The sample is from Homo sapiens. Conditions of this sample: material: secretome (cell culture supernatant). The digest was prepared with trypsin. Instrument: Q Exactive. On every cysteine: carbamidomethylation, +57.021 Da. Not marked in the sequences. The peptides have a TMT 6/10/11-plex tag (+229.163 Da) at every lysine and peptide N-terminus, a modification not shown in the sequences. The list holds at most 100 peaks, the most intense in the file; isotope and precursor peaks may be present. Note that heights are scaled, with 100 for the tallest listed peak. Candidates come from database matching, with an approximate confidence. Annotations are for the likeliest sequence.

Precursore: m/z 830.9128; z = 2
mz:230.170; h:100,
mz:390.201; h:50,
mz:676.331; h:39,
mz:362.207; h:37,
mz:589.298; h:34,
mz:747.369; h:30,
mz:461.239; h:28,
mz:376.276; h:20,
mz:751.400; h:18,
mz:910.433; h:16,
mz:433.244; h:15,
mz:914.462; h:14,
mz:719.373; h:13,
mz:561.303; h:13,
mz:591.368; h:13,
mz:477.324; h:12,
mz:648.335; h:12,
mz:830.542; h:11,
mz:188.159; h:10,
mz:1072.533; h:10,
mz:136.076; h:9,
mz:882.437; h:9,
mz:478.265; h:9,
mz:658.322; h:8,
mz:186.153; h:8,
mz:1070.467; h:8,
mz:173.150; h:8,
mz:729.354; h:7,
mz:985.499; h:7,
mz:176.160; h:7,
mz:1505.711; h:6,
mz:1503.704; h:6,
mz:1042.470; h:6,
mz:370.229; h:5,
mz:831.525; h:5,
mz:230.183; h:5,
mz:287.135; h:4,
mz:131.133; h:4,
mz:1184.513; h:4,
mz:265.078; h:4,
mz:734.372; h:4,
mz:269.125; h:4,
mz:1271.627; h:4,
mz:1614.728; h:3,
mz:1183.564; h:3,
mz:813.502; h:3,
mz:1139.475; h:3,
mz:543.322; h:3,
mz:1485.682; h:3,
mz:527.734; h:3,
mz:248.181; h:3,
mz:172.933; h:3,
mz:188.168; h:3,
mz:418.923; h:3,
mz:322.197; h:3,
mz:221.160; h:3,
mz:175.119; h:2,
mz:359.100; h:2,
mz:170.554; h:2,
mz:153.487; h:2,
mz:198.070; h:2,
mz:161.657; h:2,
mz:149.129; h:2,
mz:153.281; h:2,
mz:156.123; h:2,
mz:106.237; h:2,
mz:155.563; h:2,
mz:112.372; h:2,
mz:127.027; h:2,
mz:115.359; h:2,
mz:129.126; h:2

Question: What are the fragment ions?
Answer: y1 376.276; y2 477.324; y3 591.368; y4 751.400; y5 914.462; y6 985.499; y7 1072.533; y9 1271.627; b1 390.201; b2 461.239; b3 589.298; b4 676.331; b5 747.369; b6 910.433; b7 1070.467; b8 1184.513; y4-NH3 734.372; y8-NH3 1183.564; b4-H2O 658.322; b5-H2O 729.354; a1 362.207; a2 433.244; a3 561.303; a4 648.335; a5 719.373; a6 882.437; a7 1042.470; internal AQS-H2O 269.125; internal AQS 287.135; immonium Y 136.076; intact tag 230.170; reporter ion 129.126; reporter ion 131.133

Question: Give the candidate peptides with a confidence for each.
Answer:
1. CAQSAYCNTK (confidence 99%)

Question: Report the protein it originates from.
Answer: Myotubularin-related protein 9 (MTMR9, Q96QG7), residues 380 to 389.